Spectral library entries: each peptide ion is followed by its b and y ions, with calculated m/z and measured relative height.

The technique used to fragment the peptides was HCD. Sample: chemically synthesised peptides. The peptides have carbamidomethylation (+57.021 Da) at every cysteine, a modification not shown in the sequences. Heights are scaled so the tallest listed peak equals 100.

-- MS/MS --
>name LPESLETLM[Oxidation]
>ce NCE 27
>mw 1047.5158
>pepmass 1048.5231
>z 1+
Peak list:
166.053; 21 (y_1)
211.144; 8 (b_2)
279.137; 16 (y_2)
340.187; 13 (b_3)
380.185; 14 (y_3)
427.219; 38 (b_4)
509.228; 12 (y_4)
540.303; 36 (b_5)
622.312; 11 (y_5)
669.345; 100 (b_6)
709.344; 9 (y_6)
770.393; 83 (b_7)
883.477; 58 (b_8)
935.439; 29 (y_8)

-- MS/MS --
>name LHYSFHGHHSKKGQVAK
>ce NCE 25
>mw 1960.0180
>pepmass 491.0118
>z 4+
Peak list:
147.113; 5 (y_1)
218.150; 2 (y_2)
251.150; 33 (b_2)
315.700; 2 (y_6 2+)
379.748; 1 (y_7 2+)
392.891; 4 (y_11 3+)
393.190; 5 (b_6 2+)
414.214; 3 (b_3)
421.701; 1 (b_7 2+)
423.264; 4 (y_8 2+)
438.578; 4 (y_12 3+)
444.551; 3 (b_11 3+)
487.250; 9 (b_12 3+)
487.600; 4 (y_13 3+)
490.230; 3 (b_8 2+)
501.246; 1 (b_4)
502.298; 4 (y_5)
516.611; 8 (y_14 3+)
558.760; 2 (b_9 2+)
560.323; 4 (y_10 2+)
570.966; 100 (y_15 3+)
581.966; 2 (b_15 3+)
588.833; 13 (y_11 2+)
605.645; 13 (b_16 3+)
616.652; 20 (y_16 3+)
630.393; 4 (y_6)
648.314; 1 (b_5)
657.363; 2 (y_12 2+)
666.323; 2 (b_11 2+)
730.897; 2 (y_13 2+)
758.488; 1 (y_7)
774.413; 1 (y_14 2+)
785.373; 1 (b_6)

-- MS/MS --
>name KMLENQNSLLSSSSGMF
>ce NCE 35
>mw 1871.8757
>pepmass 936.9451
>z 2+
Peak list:
166.086; 61 (y_1)
260.143; 7 (b_2)
297.127; 57 (y_2)
354.148; 9 (y_3)
373.227; 19 (b_3)
441.180; 6 (y_4)
473.227; 48 (b_8 2+)
502.269; 23 (b_4)
528.212; 5 (y_5)
529.769; 10 (b_9 2+)
586.311; 9 (b_10 2+)
615.244; 6 (y_6)
616.312; 14 (b_5)
629.827; 13 (b_11 2+)
744.371; 18 (b_6)
858.414; 21 (b_7)
945.446; 50 (b_8)
1058.530; 100 (b_9)
1171.614; 50 (b_10)
1258.646; 15 (b_11)

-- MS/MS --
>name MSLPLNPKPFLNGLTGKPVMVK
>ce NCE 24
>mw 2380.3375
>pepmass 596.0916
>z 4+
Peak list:
147.113; 3 (y_1)
219.080; 14 (b_2)
332.164; 4 (b_3)
573.343; 3 (y_5)
614.022; 1 (y_17 3+)
651.717; 3 (y_18 3+)
684.068; 100 (y_19 3+)
721.762; 40 (y_20 3+)
750.773; 62 (y_21 3+)
750.934; 12 (y_14 2+)
758.459; 3 (y_7)
859.507; 3 (y_8)
863.508; 5 (y_16 2+)
920.529; 1 (y_17 2+)
1025.598; 1 (y_19 2+)

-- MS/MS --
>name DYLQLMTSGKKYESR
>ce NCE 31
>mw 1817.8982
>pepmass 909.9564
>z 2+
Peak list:
175.119; 10 (y_1)
262.151; 44 (y_2)
279.098; 100 (b_2)
391.194; 11 (y_3)
392.182; 65 (b_3)
477.754; 2 (y_8 2+)
520.240; 41 (b_4)
528.278; 6 (y_9 2+)
554.257; 20 (y_4)
593.798; 11 (y_10 2+)
633.324; 29 (b_5)
650.340; 23 (y_11 2+)
682.352; 19 (y_5)
714.369; 26 (y_12 2+)
714.863; 22 (b_12 2+)
764.365; 4 (b_6)
770.911; 25 (y_13 2+)
810.447; 8 (y_6)
852.443; 12 (y_14 2+)
865.412; 3 (b_7)
867.468; 27 (y_7)
954.500; 41 (y_8)
1055.548; 68 (y_9)
1186.589; 83 (y_10)
1265.656; 3 (b_11)
1299.673; 53 (y_11)
1427.731; 22 (y_12)
1428.719; 20 (b_12)
1540.815; 3 (y_13)
1557.762; 4 (b_13)

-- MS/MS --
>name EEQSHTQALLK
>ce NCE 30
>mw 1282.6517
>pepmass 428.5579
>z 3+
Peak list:
147.113; 100 (y_1)
259.092; 3 (b_2)
260.197; 68 (y_2)
373.281; 24 (y_3)
405.745; 46 (y_7 2+)
444.318; 39 (y_4)
449.261; 82 (y_8 2+)
513.291; 9 (y_9 2+)
572.377; 21 (y_5)
577.812; 4 (y_10 2+)
673.424; 82 (y_6)
810.483; 9 (y_7)
897.515; 4 (y_8)

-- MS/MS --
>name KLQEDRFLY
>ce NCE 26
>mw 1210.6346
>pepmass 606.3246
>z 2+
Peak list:
182.081; 10 (y_1)
242.186; 16 (b_2)
295.165; 5 (y_2)
370.245; 7 (b_3)
385.711; 3 (b_6 2+)
442.234; 1 (y_3)
459.246; 9 (b_7 2+)
485.735; 4 (y_7 2+)
499.287; 4 (b_4)
515.788; 78 (b_8 2+)
542.277; 3 (y_8 2+)
614.314; 9 (b_5)
713.362; 18 (y_5)
770.416; 3 (b_6)
842.404; 31 (y_6)
917.484; 4 (b_7)
970.463; 100 (y_7)
1030.568; 7 (b_8)
1083.547; 82 (y_8)

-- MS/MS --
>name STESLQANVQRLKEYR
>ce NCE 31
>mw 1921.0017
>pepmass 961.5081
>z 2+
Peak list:
175.119; 29 (y_1)
338.182; 100 (y_2)
802.947; 29 (y_13 2+)
1584.834; 14 (b_14)

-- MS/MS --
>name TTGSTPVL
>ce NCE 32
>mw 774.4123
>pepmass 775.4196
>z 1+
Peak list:
203.103; 9 (b_2)
231.170; 8 (y_2)
260.124; 3 (b_3)
328.223; 100 (y_3)
429.271; 15 (y_4)
448.204; 4 (b_5)

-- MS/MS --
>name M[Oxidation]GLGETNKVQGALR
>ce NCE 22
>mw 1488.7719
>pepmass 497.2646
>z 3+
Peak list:
205.064; 13 (b_2)
318.148; 24 (b_3)
359.240; 2 (y_3)
375.170; 2 (b_4)
416.262; 9 (y_4)
424.203; 4 (b_8 2+)
443.267; 2 (y_8 2+)
473.737; 4 (b_9 2+)
493.791; 20 (y_9 2+)
504.212; 2 (b_5)
544.320; 15 (y_5)
558.312; 9 (y_10 2+)
586.823; 100 (y_11 2+)
643.365; 20 (y_12 2+)
671.875; 20 (y_13 2+)
847.398; 2 (b_8)

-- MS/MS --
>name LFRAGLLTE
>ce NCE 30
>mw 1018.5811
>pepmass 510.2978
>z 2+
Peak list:
148.060; 60 (y_1)
249.108; 97 (y_2)
261.160; 2 (b_2)
329.705; 3 (b_6 2+)
362.192; 3 (y_3)
386.247; 2 (b_7 2+)
417.261; 7 (b_3)
436.771; 13 (b_8 2+)
488.298; 3 (b_4)
545.319; 7 (b_5)
658.404; 50 (b_6)
759.436; 19 (y_7)
771.488; 100 (b_7)
872.535; 26 (b_8)
906.504; 5 (y_8)

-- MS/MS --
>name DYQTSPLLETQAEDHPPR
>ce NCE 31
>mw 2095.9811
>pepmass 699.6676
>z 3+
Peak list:
175.119; 19 (y_1)
253.645; 4 (y_4 2+)
272.172; 12 (y_2)
279.098; 41 (b_2)
369.224; 91 (y_3)
407.156; 21 (b_3)
411.199; 7 (y_7 2+)
506.283; 65 (y_4)
508.204; 9 (b_4)
525.752; 15 (y_9 2+)
590.273; 13 (y_10 2+)
621.310; 10 (y_5)
646.815; 43 (y_11 2+)
703.357; 15 (y_12 2+)
750.353; 13 (y_6)
751.884; 100 (y_13 2+)
795.400; 44 (y_14 2+)
821.390; 25 (y_7)
845.923; 40 (y_15 2+)
909.953; 15 (y_16 2+)
949.449; 13 (y_8)
1050.496; 34 (y_9)
1179.539; 35 (y_10)
1292.623; 16 (y_11)
1405.707; 9 (y_12)
1502.760; 4 (y_13)

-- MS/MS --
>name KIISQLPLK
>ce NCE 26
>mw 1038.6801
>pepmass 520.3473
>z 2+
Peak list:
147.113; 9 (y_1)
242.186; 14 (b_2)
260.197; 2 (y_2)
355.270; 7 (b_3)
357.250; 23 (y_3)
390.753; 2 (b_7 2+)
470.334; 5 (y_4)
570.361; 2 (b_5)
598.392; 4 (y_5)
683.445; 12 (b_6)
685.424; 31 (y_6)
780.498; 3 (b_7)
798.508; 100 (y_7)
893.582; 9 (b_8)
911.592; 47 (y_8)